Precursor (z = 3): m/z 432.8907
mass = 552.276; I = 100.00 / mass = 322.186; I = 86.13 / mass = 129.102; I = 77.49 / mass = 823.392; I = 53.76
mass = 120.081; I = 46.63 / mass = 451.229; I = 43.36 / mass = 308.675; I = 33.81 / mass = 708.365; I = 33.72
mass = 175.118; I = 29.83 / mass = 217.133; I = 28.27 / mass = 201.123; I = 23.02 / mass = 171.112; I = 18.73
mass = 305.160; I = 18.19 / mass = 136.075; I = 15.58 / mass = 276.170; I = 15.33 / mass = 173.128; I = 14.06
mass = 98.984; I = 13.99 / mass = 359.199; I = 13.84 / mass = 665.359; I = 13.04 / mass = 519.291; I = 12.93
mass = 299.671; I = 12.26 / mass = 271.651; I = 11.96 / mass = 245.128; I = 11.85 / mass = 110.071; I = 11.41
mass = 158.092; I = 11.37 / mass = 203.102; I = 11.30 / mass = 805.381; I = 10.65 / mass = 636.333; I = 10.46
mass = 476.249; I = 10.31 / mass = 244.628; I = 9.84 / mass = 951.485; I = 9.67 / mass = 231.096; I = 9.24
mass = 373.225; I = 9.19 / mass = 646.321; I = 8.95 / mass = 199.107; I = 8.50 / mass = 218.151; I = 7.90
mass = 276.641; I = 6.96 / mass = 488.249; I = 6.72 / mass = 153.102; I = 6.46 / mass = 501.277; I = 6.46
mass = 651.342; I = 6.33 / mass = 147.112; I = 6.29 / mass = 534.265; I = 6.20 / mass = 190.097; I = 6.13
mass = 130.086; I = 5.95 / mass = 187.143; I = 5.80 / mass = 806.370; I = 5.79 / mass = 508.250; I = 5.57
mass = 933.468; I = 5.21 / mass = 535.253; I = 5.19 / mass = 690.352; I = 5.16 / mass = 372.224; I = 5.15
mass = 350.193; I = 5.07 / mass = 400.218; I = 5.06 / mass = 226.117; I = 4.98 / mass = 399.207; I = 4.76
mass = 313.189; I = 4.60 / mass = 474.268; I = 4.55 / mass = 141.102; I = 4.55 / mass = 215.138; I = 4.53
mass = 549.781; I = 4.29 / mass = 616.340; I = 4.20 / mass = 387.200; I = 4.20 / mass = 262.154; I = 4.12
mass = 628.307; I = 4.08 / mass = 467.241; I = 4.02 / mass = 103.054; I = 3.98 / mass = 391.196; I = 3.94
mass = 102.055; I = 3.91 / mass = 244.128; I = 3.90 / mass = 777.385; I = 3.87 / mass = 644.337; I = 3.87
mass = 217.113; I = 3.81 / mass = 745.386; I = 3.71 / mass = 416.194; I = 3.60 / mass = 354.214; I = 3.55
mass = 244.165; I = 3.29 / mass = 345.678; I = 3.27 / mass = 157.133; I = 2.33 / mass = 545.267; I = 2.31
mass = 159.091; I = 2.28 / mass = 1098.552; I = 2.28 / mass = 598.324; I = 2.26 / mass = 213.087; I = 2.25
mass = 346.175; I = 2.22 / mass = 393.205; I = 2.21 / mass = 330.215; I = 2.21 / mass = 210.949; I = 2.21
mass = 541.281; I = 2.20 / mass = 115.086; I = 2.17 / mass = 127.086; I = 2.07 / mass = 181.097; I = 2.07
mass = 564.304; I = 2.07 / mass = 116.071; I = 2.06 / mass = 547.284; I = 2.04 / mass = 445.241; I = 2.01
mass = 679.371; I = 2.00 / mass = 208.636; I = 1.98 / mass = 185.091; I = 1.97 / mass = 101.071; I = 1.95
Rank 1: TPFKN(+0.98)GVTEFR
Posterior probability: 0.99
Elemental formula: C59H89N15O18
Share of listed intensity explained: 66%
Backbone bonds with an ion: 10 of 10
Source protein: MICOS complex subunit (MEDL_54355, A0A8S3UHE8)
Measured neutral mass: 1295.650 Da
Fragment assignments:
- imm E, 102.055
- imm F, 120.081
- y1-NH3, 158.092
- a2, 171.112
- internal-VT-CO, 173.128
- y1, 175.118
- b2-H2O, 181.097
- b2, 199.107
- internal-VT, 201.123
- internal-TE-CO, 203.102
- internal-TE-H2O, 213.087
- y3-H2O++, 217.113
- internal-PF-CO, 217.133
- y3++, 226.117
- internal-TE, 231.096
- internal-KN(+0.98), 244.128
- internal-PF, 245.128
- internal-FK, 276.170
- y4++, 276.641
- y2-NH3, 305.160
- y2, 322.186
- y6-H2O++, 345.678
- b3, 346.175
- internal-PFK, 373.225
- internal-FKN(+0.98), 391.196
- y10+++, 399.207
- internal-KN(+0.98)GV, 400.218
- y3, 451.229
- y8-H2O++, 467.241
- b4, 474.268
- y8++, 476.249
- internal-PFKN(+0.98), 488.249
- y4-H2O, 534.265
- y4-NH3, 535.253
- internal-PFKN(+0.98)G, 545.267
- y9++, 549.781
- y4, 552.276
- b6-H2O, 628.307
- internal-PFKN(+0.98)GV, 644.337
- b6, 646.321
- y5, 651.342
- y6-H2O, 690.352
- y6, 708.365
- b7, 745.386
- y7-H2O, 805.381
- y7-NH3, 806.370
- y7, 823.392
- y8-H2O, 933.468
- y8, 951.485
- y9, 1098.552

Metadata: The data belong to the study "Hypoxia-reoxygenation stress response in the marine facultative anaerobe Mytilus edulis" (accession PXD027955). Biological source: Mytilus edulis. Digestive gland mitochondria; Pro-Q Diamond phosphoprotein enrichment; short SDS-PAGE, in-gel reduction, alkylation, trypsin digestion, StageTip cleanup; nano-LC reversed phase ESI-MS/MS on Q Exactive Plus, label-free. Experimental condition: material: digestive gland mitochondria; extract: phosphoprotein enrichment; treatment: hypoxia-reoxygenation (10 min anoxia, 15 min reoxygenation). The sample was digested using trypsin.